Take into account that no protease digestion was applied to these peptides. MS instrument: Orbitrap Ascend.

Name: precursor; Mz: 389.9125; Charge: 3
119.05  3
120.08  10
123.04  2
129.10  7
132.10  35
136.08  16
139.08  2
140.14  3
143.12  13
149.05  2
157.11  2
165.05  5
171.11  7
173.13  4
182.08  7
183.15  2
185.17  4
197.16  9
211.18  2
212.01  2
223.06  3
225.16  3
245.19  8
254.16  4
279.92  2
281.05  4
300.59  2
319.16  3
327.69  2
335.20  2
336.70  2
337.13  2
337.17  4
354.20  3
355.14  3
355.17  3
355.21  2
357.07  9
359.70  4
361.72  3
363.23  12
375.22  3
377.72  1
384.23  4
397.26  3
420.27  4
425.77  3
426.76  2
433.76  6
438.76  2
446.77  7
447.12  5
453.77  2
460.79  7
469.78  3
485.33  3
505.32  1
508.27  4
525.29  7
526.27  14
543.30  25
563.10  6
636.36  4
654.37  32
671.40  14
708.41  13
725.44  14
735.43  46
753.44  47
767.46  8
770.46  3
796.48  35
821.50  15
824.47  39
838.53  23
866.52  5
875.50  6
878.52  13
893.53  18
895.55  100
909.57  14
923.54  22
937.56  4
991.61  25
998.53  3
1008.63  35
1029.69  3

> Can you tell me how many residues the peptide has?
Residue count: 11.

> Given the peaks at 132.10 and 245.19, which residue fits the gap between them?
Spacing 113.09 -> leucine or isoleucine (L/I), residue mass 113.08.

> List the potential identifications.
1. RPNGTKVAVLL [99%]

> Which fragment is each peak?
y1 +L at 132.10; y2 +L at 245.19; b2 +RP at 254.16; b5 +NGT at 526.27; b6 +K at 654.37; b6++ at 327.69; b7 +V at 753.44; b8 +A at 824.47; b9 +V at 923.54; b5-H2O at 508.27; b6-H2O at 636.36; b7-H2O at 735.43; a7 at 725.44; a8 at 796.48; a9 at 895.55; parent-NH3+++ at 384.23

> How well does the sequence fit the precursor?
By calculation the m/z is 389.9118, which means an error of +1.8 ppm.

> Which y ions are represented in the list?
y1 and y2.

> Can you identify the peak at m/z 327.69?
The identity of the m/z 327.69 peak is b6++: the first 6 residues (RPNGTK), charge 2+.

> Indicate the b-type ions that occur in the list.
b2, b5, b6, b7, b8 and b9.